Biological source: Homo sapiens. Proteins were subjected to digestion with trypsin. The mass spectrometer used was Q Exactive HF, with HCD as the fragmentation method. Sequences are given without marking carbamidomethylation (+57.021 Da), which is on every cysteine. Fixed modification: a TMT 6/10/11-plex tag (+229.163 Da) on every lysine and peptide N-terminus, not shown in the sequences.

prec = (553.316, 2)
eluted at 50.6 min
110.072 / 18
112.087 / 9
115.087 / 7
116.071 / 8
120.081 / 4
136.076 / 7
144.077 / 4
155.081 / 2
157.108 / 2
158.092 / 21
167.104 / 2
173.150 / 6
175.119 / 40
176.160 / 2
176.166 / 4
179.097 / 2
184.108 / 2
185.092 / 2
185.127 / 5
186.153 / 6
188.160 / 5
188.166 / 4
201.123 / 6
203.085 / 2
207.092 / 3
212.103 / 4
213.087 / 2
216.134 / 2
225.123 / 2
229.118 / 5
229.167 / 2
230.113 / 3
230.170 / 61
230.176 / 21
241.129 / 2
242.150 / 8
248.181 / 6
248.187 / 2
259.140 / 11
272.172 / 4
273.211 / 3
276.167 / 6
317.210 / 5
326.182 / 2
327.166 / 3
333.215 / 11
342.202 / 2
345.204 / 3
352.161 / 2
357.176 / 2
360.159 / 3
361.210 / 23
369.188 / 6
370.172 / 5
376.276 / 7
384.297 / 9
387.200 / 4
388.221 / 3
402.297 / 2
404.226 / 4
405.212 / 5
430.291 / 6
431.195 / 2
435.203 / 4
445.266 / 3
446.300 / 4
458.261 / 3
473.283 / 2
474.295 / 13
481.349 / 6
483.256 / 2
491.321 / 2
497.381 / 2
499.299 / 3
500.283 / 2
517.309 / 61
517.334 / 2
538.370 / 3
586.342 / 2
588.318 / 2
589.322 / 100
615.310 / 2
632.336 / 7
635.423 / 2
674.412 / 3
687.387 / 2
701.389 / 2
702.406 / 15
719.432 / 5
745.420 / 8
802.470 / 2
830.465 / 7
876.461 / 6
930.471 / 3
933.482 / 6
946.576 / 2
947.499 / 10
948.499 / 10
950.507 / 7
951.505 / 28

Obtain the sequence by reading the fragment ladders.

The neutral mass of the precursor (m/z 553.316, 2+) is 1104.617 Da.

Start at 19.018 (water plus a proton) and follow the y series from the C-terminus:
y1 175.119: +156.101 = R
y2 276.167: +101.048 = T
y3 404.226: +128.059 = Q
y4 517.309: +113.083 = L/I
y5 632.336: +115.027 = D
y6 745.420: +113.084 = L/I
Whole peptide (MH+) minus the last y ion: 360.20 = M with the terminal +229.16

With a proton (1.007) as the starting point, the b ladder from the N-terminus reads:
b1 361.210: +360.203 = M with the terminal +229.16
b2 474.295: +113.085 = L/I
b3 589.322: +115.027 = D
b4 702.406: +113.084 = L/I
b5 830.465: +128.059 = Q
Taking water and the last b ion from MH+ leaves 257.15 = tentatively R + T, order unknown

The spectrum matches MIDIQTR, whose calculated mass is 1104.616 Da. These steps cannot tell L from I.

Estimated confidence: 0.99
Annotation: 112.087 -> R-NH3 immonium, 157.108 -> y(1)-H2O, 158.092 -> y(1)-NH3, 175.119 -> y(1), 201.123 -> int. ID-CO, 212.103 -> int. QT-H2O, 229.118 -> int. ID, 230.113 -> int. QT, 230.170 -> intact tag, 242.150 -> int. IQ, 259.140 -> y(2)-NH3, 276.167 -> y(2), 333.215 -> a(1), 342.202 -> int. IDI, 357.176 -> int. DIQ, 361.210 -> b(1), 387.200 -> y(3)-NH3, 404.226 -> y(3), 446.300 -> a(2), 474.295 -> b(2), 499.299 -> y(4)-H2O, 500.283 -> y(4)-NH3, 517.309 -> y(4), 589.322 -> b(3), 615.310 -> y(5)-NH3, 632.336 -> y(5), 674.412 -> a(4), 702.406 -> b(4), 745.420 -> y(6), 802.470 -> a(5), 830.465 -> b(5)